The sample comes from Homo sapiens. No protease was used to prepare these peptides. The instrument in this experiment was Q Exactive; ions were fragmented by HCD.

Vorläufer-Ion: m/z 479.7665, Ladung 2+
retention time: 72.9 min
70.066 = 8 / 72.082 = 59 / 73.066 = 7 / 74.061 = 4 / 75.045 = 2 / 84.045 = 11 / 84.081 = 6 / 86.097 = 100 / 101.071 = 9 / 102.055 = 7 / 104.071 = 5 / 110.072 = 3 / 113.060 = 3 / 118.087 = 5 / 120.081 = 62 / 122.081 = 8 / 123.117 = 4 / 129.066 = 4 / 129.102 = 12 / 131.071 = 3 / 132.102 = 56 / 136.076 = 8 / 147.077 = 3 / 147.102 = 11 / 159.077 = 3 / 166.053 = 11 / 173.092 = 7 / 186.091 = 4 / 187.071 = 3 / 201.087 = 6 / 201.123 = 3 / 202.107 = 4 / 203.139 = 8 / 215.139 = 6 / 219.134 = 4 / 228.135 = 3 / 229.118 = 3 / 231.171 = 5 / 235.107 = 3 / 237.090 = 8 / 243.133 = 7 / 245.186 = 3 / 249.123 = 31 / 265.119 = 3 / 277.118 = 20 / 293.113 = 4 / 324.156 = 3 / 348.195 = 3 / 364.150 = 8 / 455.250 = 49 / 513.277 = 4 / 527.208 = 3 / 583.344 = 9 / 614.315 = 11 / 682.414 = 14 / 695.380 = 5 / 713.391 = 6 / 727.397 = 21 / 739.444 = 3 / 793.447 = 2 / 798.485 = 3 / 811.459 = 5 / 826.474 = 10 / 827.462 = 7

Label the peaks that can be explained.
{"132.10": "y1 +L", "455.25": "y4 +PPE", "583.34": "y5 +K", "682.41": "y6 +V", "811.46": "y7 +E", "277.12": "b2 +FE", "243.13": "y2-H2O", "793.45": "y7-H2O", "249.12": "a2", "348.20": "a3", "201.12": "int. EV-CO", "229.12": "int. EV", "324.16": "int. PPE", "70.07": "imm(P)", "72.08": "imm(V)", "84.05": "imm(E-H2O)", "84.08": "imm(K-NH3)", "86.10": "imm(L/I)", "102.06": "imm(E)", "120.08": "imm(F)"}

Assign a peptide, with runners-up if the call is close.
FEVKPPEL, near certain, 99%

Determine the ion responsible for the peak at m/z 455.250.
The m/z 455.250 peak is y4, meaning the last 4 residues (PPEL), charge 1+.